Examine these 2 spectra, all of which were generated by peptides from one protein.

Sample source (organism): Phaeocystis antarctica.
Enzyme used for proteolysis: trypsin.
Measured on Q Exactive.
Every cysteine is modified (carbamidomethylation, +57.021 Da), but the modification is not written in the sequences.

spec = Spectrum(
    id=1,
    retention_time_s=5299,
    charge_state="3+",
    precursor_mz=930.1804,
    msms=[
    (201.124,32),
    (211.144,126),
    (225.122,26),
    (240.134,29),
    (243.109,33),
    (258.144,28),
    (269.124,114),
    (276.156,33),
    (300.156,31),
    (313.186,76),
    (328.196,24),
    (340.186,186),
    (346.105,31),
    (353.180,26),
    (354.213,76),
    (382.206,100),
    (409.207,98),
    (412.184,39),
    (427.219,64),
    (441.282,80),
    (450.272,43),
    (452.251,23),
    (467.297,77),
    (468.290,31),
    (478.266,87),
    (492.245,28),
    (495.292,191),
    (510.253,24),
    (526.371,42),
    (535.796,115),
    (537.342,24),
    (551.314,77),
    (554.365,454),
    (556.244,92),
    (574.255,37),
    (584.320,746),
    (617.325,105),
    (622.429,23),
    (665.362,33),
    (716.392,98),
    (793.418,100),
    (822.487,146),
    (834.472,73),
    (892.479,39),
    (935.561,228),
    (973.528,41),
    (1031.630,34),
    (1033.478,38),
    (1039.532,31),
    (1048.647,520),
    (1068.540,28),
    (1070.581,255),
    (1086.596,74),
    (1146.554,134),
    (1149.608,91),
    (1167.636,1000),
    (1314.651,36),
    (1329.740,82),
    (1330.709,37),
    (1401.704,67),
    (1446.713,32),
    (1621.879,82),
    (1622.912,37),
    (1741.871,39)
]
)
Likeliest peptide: KAQLIPGNILPLESM[Oxidation]PPGTVVNQVEK (confidence 99%)
Labelled peaks:
  201.124 int TV
  211.144 int IP
  243.109 int NQ
  258.144 y2-H2O
  269.124 int PGN
  276.156 y2
  300.156 y5-H2O++
  313.186 int AQL
  328.196 b3
  340.186 int PLE
  353.180 int PPGT
  382.206 int IPGN
  427.219 int PLES
  441.282 b4
  452.251 int PPGTV
  468.290 b9++
  478.266 y9-H2O++
  495.292 int PGNIL
  526.371 a5
  535.796 y10++
  537.342 b5-NH3
  551.314 int PPGTVV
  554.365 b5
  574.255 int PLESM[Oxidation]
  584.320 y11++
  617.325 y5
  716.392 y6
  822.487 b8
  935.561 b9
  973.528 y9
  1031.630 b10-NH3
  1048.647 b10
  1070.581 y10
  1086.596 b21++
  1149.608 y11-H2O
  1167.636 y11
  1314.651 y12
  1330.709 y25++
  1401.704 y13
  1621.879 b15

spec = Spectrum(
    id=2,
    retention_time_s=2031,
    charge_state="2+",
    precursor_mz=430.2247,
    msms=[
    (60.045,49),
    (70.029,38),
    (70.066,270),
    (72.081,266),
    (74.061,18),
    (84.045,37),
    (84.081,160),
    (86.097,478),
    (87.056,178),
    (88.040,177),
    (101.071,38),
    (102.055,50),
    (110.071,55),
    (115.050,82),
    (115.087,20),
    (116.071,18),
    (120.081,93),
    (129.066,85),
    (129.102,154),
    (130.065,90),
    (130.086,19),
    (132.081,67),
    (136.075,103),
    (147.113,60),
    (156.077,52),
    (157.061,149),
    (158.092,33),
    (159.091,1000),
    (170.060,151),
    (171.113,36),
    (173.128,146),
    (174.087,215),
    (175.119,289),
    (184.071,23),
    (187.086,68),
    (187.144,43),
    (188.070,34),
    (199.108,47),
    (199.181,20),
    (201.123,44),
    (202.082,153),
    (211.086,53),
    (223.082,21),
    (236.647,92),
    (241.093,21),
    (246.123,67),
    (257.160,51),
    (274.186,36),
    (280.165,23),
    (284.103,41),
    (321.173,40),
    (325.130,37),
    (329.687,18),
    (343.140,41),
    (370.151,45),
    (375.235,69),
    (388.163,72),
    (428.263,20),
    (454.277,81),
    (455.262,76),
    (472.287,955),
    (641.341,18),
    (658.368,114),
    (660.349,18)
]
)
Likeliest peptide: NSWPTVR (confidence 99%)
Labelled peaks:
  60.045 imm(S)
  70.066 imm(P)
  72.081 imm(V)
  74.061 imm(T)
  87.056 a1
  158.092 y1-NH3
  159.091 imm(W)
  171.113 int PT-CO
  173.128 int TV-CO
  174.087 a2
  175.119 y1
  184.071 b2-H2O
  199.108 int PT
  201.123 int TV
  202.082 b2
  236.647 y4++
  257.160 y2-NH3
  274.186 y2
  321.173 y5-NH3++
  329.687 y5++
  370.151 b3-H2O
  375.235 y3
  388.163 b3
  454.277 y4-H2O
  455.262 y4-NH3
  472.287 y4
  641.341 y5-NH3
  658.368 y5

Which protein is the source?
Ribosomal protein L2 C-terminal domain-containing protein (PANT1444_LOCUS7450, A0A7S0EFU0).

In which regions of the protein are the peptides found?
KAQLIPGNILPLESMPPGTVVNQVEK (100-125), NSWPTVR (201-207).

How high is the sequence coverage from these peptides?
33 of its 265 residues (12%).